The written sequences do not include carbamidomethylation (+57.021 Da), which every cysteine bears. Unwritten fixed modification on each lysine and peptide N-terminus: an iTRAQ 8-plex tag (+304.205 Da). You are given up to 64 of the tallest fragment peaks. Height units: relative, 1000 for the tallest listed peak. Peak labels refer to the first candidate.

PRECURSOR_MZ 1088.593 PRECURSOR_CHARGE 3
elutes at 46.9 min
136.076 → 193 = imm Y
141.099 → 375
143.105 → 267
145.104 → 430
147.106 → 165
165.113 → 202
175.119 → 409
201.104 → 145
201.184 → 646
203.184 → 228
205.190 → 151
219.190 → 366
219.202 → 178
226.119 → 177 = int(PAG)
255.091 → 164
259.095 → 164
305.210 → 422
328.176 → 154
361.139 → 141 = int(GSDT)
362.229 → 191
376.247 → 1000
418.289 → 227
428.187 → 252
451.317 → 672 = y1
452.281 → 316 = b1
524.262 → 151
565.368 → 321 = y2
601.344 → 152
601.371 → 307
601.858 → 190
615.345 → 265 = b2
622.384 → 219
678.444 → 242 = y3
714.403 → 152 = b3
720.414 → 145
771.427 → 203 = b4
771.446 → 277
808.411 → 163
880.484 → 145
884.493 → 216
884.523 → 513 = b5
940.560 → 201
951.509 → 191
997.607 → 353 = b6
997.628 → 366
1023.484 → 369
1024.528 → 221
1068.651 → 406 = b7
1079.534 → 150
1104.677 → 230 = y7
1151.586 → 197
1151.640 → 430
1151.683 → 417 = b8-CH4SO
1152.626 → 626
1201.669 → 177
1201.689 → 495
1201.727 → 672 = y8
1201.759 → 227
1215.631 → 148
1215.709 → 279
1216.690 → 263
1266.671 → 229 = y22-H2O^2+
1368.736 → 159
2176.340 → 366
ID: FYVGLLAM(ox)PAGSDTGYVPPETVLNK
P(correct): 99%
Theoretical neutral mass: 3262.7409 Da
Explained intensity: 30%
Cleavages seen: 12 of 24
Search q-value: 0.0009
Organism: Arachis hypogaea
Neutral mass: 3262.757 Da
Order taken from the database: M8-V17, P19-V22

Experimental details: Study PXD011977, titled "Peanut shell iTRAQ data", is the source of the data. This one is from Arachis hypogaea. The sample: run type: fraction series; material: shell; extract: high-pH reversed-phase peptide fraction; itraq channels: mixed treatment conditions. Cleavage enzyme: trypsin. Spectra from TripleTOF 5600.